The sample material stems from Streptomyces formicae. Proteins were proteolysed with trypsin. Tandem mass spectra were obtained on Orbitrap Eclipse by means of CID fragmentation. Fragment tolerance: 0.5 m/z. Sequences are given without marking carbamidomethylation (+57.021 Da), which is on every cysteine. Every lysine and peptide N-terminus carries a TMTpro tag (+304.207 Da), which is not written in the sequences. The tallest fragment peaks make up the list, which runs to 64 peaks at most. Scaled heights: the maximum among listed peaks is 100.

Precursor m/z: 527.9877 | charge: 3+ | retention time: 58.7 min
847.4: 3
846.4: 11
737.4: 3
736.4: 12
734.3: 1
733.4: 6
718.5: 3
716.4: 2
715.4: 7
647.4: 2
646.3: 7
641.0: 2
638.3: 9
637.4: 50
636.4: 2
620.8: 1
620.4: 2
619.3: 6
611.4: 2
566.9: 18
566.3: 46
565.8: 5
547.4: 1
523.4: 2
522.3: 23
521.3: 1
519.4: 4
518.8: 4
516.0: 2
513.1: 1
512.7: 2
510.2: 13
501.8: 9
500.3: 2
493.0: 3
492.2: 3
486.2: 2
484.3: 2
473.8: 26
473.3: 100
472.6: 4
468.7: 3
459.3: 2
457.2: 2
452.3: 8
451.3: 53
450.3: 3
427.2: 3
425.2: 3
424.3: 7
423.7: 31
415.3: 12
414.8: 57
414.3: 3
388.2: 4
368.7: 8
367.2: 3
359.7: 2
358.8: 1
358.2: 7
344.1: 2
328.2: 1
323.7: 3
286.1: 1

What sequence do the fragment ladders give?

The precursor at m/z 527.9877 with charge 3+ has a neutral mass of 1580.941 Da.

The y series goes from the C-terminus, and its starting value is water plus a proton (19.018):
y1 451.3: +432.3 = K(+304.21)
y2 522.3: +71.0 = A
y3 637.4: +115.1 = D
y4 736.4: +99.0 = V
Taking the last y ion from MH+ leaves 845.5 = residues not identified by this step

For the b series, read from the N-terminus and start from a proton (1.007):
b? 646.3: +645.3 = residues not identified by this step
b? 733.4: +87.1 = S
b? 846.4: +113.0 = L/I

Reading, N- to C-terminus: <645.3>SLVDAK (unresolved stretches are given as masses). Each L may be isoleucine.

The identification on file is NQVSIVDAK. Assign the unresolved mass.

[+304.2071]-NQV weighs 645.377, for the gap of 645.3.
Whole peptide: calculated 1580.938 Da, measured 1580.941.

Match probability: 0.99
Peaks accounted for: 473.3 = b6²⁺ | 414.8 = b5-H2O²⁺ | 451.3 = y1 | 637.4 = y3 | 566.3 = b8²⁺ | 423.7 = b5²⁺ | 522.3 = y2 | 736.4 = y4 | 846.4 = b5 | 638.3 = y3 isotope | 368.7 = y4²⁺ | 452.3 = y1 isotope | 715.4 = b4-H2O | 646.3 = b3 | 358.2 = b4-H2O²⁺ | 733.4 = b4 | 619.3 = y3-H2O | 519.4 = a2 | 367.2 = b4²⁺ | 737.4 = y4 isotope | 468.7 = y6²⁺ | 847.4 = b5 isotope | 523.4 = y2 isotope | 647.4 = b3 isotope | 620.4 = y3-H2O isotope | 734.3 = b4 isotope